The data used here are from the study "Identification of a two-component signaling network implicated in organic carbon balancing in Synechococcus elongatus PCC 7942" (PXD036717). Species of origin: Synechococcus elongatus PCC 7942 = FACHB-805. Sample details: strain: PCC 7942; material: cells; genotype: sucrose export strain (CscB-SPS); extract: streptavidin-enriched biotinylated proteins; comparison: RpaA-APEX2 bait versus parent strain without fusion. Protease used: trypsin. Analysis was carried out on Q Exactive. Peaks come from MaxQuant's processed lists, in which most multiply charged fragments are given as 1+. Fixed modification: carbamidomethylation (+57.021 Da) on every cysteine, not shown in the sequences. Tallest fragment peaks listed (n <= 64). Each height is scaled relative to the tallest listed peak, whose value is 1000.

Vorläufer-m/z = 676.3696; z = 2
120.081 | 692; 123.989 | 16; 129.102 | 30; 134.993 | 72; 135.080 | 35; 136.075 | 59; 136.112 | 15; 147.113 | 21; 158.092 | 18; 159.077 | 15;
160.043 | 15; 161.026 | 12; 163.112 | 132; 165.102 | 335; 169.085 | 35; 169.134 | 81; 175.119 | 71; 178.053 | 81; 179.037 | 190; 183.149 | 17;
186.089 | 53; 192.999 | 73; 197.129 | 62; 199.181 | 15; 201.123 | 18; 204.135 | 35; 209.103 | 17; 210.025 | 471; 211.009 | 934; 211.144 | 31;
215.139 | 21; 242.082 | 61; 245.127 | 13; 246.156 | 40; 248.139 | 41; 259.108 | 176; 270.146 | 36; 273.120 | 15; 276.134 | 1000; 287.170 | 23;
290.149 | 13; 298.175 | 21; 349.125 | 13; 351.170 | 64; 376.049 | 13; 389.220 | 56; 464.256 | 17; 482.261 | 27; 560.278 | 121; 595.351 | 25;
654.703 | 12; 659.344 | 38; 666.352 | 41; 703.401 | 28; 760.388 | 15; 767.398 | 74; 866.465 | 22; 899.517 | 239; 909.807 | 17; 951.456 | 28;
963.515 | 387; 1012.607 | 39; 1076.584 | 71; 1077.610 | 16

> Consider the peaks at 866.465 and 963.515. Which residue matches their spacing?
The spacing comes out at 97.050. That corresponds to proline (P), residue mass 97.053.

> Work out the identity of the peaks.
y1 +K = 147.11, y2 +G = 204.14, y3 +M[Oxidation] = 351.17, y4 +L = 464.26, y6 +TT = 666.35, y7 +T = 767.40, y8 +V = 866.47, y9 +P = 963.52, y9²⁺ = 482.26, y10 +L = 1076.58, b2 +FQ = 276.13, b3 +L = 389.22, y1-H2O = 129.10, y3-CH4SO = 287.17, y7-CH4SO = 703.40, y9-CH4SO = 899.52, y10-CH4SO = 1012.61, b2-NH3 = 259.11, a2 = 248.14, internal PV-CO = 169.13, internal LP-CO = 183.15, internal PV = 197.13, internal VT = 201.12, internal LP = 211.14, internal TL = 215.14, internal PVT = 298.18, imm F = 120.08

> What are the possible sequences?
FQLPVTTTLM[Oxidation]GK
Chance of being right: 0.99